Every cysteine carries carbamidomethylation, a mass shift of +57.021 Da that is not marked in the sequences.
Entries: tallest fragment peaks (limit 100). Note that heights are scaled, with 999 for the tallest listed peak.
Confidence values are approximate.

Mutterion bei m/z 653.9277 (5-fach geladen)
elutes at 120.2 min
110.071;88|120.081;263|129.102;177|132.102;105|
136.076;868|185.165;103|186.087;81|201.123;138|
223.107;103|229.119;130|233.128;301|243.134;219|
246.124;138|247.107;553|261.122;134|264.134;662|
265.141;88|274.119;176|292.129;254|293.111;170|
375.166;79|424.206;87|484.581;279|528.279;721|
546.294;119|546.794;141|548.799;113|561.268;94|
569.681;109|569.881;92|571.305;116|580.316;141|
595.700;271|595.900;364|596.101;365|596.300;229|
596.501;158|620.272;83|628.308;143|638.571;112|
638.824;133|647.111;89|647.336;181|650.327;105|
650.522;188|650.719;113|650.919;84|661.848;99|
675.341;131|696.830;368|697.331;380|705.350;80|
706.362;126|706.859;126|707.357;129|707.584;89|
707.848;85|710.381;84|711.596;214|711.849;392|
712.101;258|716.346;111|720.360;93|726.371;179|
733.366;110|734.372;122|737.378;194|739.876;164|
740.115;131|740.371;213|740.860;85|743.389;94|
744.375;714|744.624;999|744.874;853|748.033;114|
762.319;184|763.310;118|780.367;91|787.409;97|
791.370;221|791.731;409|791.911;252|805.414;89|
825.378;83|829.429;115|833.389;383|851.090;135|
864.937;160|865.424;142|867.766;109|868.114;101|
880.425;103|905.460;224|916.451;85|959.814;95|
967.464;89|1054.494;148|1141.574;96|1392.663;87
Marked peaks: 132.102 [y1], 424.206 [y3], 561.268 [y4], 571.305 [y9++], 743.389 [y12++], 791.911 [y13++], 528.279 [y13+++], 737.378 [y19+++], 791.731 [y20+++], 829.429 [y21+++], 905.460 [y23+++], 959.814 [y24+++], 595.700 [y25^5], 292.129 [b2], 243.134 [y2-H2O], 274.119 [b2-H2O], 762.319 [b6-H2O], 763.310 [b6-NH3], 833.389 [b14-H2O++], 1054.494 [b18-NH3++], 264.134 [a2], 650.327 [precursor-H2O^5], 650.522 [precursor-NH3^5], 375.166 [PYN internal], 110.071 [immonium H], 136.076 [immonium Y], 595.900 [y25^5 M+1], 596.101 [y25^5 M+2], 596.300 [y25^5 M+3], 650.719 [precursor-NH3^5 M+1], 650.919 [precursor-NH3^5 M+2]
Putative peptide: QYPYNNLYLERGGDPSKEPERVVHYEI
Confidence: 90%
Alternative assignments: none in contention
Monoisotopic mass: 3264.5840 Da; Mass error: +5.5 ppm; Intensity explained: 37%; Protein match: NADH dehydrogenase [ubiquinone] 1 beta subcomplex subunit 8, mitochondrial (NDUFB8, O95169); Residues: 160-186; Taxon: Homo sapiens; Residues whose order the peaks leave open: Q1-Y2, L9-D14, S16-E18, P19-V23, Y25-E26

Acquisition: The sample material stems from Homo sapiens. Sample conditions: material: FFPE prostate tissue; extract: whole cell protein extract; method: super-SILAC spike-in, SAX fractionation, Q Exactive. MS2 fragmentation method: HCD.